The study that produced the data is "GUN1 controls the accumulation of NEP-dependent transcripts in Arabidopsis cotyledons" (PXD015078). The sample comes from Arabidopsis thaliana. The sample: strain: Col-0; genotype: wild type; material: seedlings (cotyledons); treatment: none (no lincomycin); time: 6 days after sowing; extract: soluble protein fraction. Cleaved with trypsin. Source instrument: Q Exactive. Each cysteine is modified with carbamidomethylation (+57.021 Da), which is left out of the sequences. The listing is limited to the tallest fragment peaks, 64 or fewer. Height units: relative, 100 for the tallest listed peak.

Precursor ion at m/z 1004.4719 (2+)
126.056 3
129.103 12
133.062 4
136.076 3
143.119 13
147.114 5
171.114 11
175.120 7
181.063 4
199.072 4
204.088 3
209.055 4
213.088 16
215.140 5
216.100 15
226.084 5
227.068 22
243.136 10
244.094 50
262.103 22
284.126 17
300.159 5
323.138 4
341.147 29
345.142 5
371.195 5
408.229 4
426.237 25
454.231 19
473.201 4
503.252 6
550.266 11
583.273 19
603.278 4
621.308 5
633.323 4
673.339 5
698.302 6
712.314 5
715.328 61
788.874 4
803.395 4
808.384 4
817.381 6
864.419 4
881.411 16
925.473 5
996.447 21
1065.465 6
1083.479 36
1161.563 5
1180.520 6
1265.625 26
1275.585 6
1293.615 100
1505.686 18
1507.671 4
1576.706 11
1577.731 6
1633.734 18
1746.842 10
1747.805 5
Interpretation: SQEQSLAHDSPLPDAGIEN
Certainty: 99%
Could also be: n/a
PTMs: none; Chemical formula: C83H130N24O34; Calculated mass: 2006.9181 Da; Error: +5.5 ppm; Matched intensity: 79%; Bond coverage: 13 of 18; Residues whose order the peaks leave open: S1-Q2, S5-H8, P13-D14
Identified fragments:
ion	m/z
y1	133.062
internal GI-CO	143.119
internal GI	171.114
b2-NH3	199.072
internal PD	213.088
internal IE-CO	215.140
b2	216.100
internal IE	243.136
y2-H2O	244.094
y2	262.103
internal PDA	284.126
internal GIE	300.159
internal PDAG	341.147
b3	345.142
internal AGIE	371.195
internal PDAGI	454.231
b4	473.201
y5	503.252
internal PDAGIE	583.273
y7-NH3	698.302
y7	715.328
b15++	788.874
b16-H2O++	808.384
b16++	817.381
b8	881.411
y9	925.473
b9	996.447
b10-H2O	1065.465
b10	1083.479
b11	1180.520
a12	1265.625
b12-H2O	1275.585
b12	1293.615
b14	1505.686
b15	1576.706
b16	1633.734
b17	1746.842